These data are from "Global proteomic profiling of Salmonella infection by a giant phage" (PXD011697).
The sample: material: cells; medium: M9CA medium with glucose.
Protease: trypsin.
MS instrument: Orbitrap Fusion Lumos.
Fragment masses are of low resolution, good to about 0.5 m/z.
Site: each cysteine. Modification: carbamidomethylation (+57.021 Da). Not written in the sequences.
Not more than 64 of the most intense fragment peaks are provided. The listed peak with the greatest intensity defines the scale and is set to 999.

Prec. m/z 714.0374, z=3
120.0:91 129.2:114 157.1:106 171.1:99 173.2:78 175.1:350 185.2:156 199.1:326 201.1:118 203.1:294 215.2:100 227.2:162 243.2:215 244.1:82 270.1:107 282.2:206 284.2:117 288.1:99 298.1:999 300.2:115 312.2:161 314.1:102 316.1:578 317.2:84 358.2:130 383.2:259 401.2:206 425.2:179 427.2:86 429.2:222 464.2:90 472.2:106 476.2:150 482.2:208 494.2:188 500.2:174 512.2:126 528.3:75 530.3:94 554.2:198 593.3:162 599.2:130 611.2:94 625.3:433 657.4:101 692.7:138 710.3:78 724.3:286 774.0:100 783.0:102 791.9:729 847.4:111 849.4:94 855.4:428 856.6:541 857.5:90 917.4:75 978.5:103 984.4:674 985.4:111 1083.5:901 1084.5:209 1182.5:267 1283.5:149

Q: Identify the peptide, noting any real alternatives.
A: DSLLEPTTTVVEMVAELHR [near certain]

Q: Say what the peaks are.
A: 175.1 [y1], 203.1 [b2], 288.1 [a3], 298.1 [b3-H2O], 312.2 [y2], 316.1 [b3], 401.2 [a4], 425.2 [y3], 429.2 [b4], 528.3 [y14+++], 554.2 [y4], 625.3 [y5], 724.3 [y6], 783.0 [y14-H2O++], 791.9 [y14++], 847.4 [y15-H2O++], 849.4 [b16-H2O++], 855.4 [y7], 856.6 [y15++], 984.4 [y8], 985.4 [y8 iso1], 1083.5 [y9], 1084.5 [y9 iso1], 1182.5 [y10], 1283.5 [y11]

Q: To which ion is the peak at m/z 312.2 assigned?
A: m/z 312.2: y2, the last 2 residues (HR), charge 1+.

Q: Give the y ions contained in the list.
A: y1, y2, y3, y4, y5, y6, y7, y8, y9, y10, y11, y14 and y15.